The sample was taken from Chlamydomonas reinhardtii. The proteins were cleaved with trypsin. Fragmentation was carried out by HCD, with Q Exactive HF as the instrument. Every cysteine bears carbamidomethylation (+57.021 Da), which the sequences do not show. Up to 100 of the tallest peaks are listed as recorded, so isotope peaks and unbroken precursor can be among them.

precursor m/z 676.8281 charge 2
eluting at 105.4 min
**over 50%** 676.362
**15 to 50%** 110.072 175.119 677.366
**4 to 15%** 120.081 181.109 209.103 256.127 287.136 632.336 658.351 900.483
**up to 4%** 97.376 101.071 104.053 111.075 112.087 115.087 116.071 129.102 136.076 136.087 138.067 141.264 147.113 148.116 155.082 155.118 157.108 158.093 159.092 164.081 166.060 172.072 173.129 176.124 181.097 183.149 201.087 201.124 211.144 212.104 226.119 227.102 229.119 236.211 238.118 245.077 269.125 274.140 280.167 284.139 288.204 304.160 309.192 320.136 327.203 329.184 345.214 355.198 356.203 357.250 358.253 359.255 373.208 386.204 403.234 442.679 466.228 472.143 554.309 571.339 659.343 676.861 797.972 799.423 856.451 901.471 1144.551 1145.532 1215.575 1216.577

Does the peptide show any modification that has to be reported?
No modifications to list.

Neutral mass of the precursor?
A neutral mass of 1351.642 Da follows from (m/z − 1.00728) × 2.

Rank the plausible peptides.
HAEDTPMPWLR [almost certain, 99%]

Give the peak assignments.
y1+ (175.12) | imm(H) (110.07) | a2+ (181.11) | b2+ (209.10) | y7+ (900.48) | y1-NH3+ (158.09) | b3-H2O+ (320.14) | imm(R-NH3) (112.09) | y10+ (1215.58) | internal PW (284.14) | y4-NH3+ (554.31) | y9+ (1144.55) | imm(W) (159.09) | y2+ (288.20) | y6+ (799.42) | y1-H2O+ (157.11) | y10+ isotope (1216.58) | imm(H) isotope (111.08) | y4+ (571.34) | y1+ isotope (176.12) | imm(M) (104.05) | internal AE (201.09) | internal ED (245.08)

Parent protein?
Radial spoke protein 17 (RSP17, Q27YT8), residues 39 to 49.

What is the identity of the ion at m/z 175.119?
What appears at m/z 175.119 is y1+, namely the last residue (R), charge 1+.

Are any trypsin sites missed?
Count: 0.

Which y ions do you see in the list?
y1, y2, y4, y6, y7, y9 and y10.